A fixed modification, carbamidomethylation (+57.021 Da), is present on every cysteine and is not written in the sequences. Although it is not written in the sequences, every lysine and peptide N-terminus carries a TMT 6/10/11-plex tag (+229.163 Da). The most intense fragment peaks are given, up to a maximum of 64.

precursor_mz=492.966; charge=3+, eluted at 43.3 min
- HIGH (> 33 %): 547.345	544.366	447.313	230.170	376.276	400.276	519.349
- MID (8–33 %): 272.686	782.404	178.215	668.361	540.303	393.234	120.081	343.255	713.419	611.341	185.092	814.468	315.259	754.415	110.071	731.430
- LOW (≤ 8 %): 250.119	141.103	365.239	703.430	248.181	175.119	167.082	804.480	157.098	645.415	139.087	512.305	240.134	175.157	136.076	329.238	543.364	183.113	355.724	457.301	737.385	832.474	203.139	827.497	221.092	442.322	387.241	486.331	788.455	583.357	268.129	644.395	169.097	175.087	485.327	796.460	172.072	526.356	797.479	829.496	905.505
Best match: IGFPSTTPAK (confidence 99%)
Elemental formula: C63[13C]8H115N13[15N]2O18; Matched intensity: 72%; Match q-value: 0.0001; From protein: CAP-Gly domain-containing linker protein 1 (Clip1, Q922J3); Position in protein: 280-289; Organism: Mus musculus
Peak assignments: 120.081 imm(F), 141.103 int PA-CO, 157.098 int PS-CO, 167.082 int PS-H2O, 169.097 int PA, 185.092 int PS, 230.170 whole tag, 272.686 y3++, 315.259 a1, 343.255 b1, 376.276 y1, 400.276 b2, 447.313 y2, 519.349 a3, 526.356 y3-H2O, 544.366 y3, 547.345 b3, 644.395 b4, 645.415 y4, 703.430 a5, 713.419 b5-H2O, 731.430 b5, 804.480 a6, 814.468 b6-H2O, 832.474 b6

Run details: The sample derives from Mus musculus. The sample: run type: fraction series; material: soleus muscle. Proteolysis was carried out with trypsin. MS/MS on LTQ Orbitrap Elite, fragmentation by HCD.